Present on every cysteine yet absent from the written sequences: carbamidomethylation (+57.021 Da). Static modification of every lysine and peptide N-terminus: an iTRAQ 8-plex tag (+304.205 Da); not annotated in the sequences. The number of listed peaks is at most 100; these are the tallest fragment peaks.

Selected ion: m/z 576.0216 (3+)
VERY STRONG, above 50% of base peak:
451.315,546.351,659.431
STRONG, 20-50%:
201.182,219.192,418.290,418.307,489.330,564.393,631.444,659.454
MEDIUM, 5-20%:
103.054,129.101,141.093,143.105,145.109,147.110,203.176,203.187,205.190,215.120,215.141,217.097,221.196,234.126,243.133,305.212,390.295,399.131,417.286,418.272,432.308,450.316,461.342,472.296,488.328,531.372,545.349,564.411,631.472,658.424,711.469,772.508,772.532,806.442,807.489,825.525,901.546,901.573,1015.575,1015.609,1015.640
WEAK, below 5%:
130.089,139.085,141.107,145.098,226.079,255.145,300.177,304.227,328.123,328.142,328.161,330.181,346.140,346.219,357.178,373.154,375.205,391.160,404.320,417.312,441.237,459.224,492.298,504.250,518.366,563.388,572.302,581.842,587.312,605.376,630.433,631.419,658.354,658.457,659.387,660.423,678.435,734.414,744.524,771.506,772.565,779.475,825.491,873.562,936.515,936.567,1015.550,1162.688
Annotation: 451.315 -> y1 +K, 564.393 -> y2 +I, 711.469 -> y3 +F, 825.525 -> y4 +N, 418.290 -> b1 +L, 489.330 -> b2 +A, 546.351 -> b3 +G, 659.431 -> b4 +L, 772.532 -> b5 +L, 901.573 -> b6 +E, 1015.609 -> b7 +N, 1162.688 -> b8 +F, 390.295 -> a1, 461.342 -> a2, 518.366 -> a3, 631.444 -> a4, 744.524 -> a5, 873.562 -> a6, 243.133 -> internal-LE, 357.178 -> internal-LEN, 391.160 -> internal-ENF, 305.212 -> tag ion
Top candidate: LAGLLENFIK
How sure: 0.99
Modifications: only the fixed ones | Calculated monoisotopic mass: 1725.0650 Da | Share of listed intensity explained: 49% | Stretches of unproven order: none

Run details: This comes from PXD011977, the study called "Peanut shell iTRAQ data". Material from Arachis hypogaea was analysed. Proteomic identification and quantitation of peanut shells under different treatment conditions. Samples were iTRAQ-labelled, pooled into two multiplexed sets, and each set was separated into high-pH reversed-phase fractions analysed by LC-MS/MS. Conditions of this sample: run type: fraction series; material: shell; extract: high-pH reversed-phase peptide fraction; itraq channels: mixed treatment conditions. The digestion used trypsin. Data were collected on TripleTOF 5600.